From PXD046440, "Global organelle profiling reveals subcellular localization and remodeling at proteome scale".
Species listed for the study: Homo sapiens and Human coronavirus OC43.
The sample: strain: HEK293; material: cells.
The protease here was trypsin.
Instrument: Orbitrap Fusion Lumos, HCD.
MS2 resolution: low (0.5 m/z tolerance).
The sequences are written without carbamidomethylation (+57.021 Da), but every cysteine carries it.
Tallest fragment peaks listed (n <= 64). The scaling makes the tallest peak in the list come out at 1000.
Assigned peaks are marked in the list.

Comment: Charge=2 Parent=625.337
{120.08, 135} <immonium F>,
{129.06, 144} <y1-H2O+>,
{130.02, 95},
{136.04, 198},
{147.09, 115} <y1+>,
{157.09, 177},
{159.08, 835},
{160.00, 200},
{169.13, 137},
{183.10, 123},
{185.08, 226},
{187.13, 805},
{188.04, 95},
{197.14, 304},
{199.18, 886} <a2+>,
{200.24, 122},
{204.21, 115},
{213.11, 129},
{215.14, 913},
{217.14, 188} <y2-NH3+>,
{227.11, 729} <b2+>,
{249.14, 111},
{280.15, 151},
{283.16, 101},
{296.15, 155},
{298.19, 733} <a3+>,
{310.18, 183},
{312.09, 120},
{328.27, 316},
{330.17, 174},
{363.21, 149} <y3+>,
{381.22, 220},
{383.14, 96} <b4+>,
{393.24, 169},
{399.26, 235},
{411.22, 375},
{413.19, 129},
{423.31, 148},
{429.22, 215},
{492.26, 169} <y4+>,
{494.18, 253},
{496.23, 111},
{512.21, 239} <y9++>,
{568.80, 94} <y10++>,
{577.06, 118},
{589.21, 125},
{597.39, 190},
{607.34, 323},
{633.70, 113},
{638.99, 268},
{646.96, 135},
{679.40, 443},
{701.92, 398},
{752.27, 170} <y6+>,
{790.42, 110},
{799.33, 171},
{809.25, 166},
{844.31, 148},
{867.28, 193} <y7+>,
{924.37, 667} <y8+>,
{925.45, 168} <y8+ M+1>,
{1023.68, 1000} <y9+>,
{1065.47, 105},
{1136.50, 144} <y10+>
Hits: {"LLVGDFIEESK": "firm"}
Mods: none | Elemental formula: C57H92N12O19 | Theoretical neutral mass: 1248.6602 Da | Bonds covered: 8 of 10 | Taxon: Homo sapiens | Precursor neutral mass: 1248.659 Da | Order not fixed by the main ion series: F6-I7, E9-S10